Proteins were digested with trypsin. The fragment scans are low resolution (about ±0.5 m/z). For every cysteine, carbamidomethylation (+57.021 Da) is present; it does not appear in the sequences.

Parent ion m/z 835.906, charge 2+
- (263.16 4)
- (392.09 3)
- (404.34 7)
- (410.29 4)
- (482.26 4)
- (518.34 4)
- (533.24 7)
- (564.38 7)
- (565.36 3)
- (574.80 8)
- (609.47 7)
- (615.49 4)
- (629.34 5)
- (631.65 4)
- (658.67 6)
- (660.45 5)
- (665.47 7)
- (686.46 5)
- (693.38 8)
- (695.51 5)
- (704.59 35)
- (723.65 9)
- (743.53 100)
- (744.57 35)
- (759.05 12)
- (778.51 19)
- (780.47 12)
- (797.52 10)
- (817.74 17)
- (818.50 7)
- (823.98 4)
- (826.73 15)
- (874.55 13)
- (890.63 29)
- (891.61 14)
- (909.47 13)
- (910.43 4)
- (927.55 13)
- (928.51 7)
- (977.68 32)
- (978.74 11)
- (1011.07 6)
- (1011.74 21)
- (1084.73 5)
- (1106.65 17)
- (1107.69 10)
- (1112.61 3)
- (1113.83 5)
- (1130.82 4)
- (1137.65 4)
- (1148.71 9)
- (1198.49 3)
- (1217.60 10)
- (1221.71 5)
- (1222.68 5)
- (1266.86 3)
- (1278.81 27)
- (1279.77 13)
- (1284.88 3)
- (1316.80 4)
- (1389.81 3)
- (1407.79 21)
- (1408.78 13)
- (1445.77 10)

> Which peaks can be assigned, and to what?
m/z 874.55: y8
m/z 1011.74: y9
m/z 1148.71: y10
m/z 574.80: y10^2+
m/z 631.65: y11^2+
m/z 1408.78: y12
m/z 778.51: y13^2+
m/z 263.16: b2
m/z 410.29: b3
m/z 660.45: b5
m/z 797.52: b6
m/z 1217.60: b10
m/z 1316.80: b11
m/z 1445.77: b12
m/z 723.65: b12^2+
m/z 759.05: b13^2+
m/z 780.47: b6-NH3
m/z 1084.73: b9-H2O

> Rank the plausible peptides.
DFFLHHGFTDVEAK[Label:13C(6)15N(2)] - 99%

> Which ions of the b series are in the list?
b2, b3, b5, b6, b10, b11, b12 and b13.

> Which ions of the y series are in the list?
y8, y9, y10, y11, y12 and y13.